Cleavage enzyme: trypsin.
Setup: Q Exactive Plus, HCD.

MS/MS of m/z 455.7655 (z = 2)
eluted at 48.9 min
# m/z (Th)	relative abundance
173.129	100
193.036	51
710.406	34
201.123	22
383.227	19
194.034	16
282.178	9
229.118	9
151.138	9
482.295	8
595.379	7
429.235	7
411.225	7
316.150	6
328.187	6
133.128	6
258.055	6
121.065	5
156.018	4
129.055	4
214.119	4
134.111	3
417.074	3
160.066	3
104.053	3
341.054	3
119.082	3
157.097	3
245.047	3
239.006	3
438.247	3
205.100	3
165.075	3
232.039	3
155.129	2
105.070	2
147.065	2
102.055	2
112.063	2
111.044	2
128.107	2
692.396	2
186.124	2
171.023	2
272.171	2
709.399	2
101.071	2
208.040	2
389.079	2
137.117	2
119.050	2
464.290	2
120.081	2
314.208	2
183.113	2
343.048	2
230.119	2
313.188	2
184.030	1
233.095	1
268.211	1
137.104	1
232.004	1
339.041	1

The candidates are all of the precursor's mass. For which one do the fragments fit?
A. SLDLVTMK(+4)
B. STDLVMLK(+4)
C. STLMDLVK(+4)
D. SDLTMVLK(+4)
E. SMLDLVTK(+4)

Best fit: A

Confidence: very high, 99%
Fragment matches: 151.138 y1, 282.178 y2, 383.227 y3, 482.295 y4, 595.379 y5, 710.406 y6, 201.123 b2, 316.150 b3, 429.235 b4, 133.128 y1-H2O, 134.111 y1-NH3, 692.396 y6-H2O, 183.113 b2-H2O, 411.225 b4-H2O, 173.129 a2, 205.100 int. TM-CO, 229.118 int. LD, 233.095 int. TM, 314.208 int. LVT, 328.187 int. DLV, 104.053 imm(M)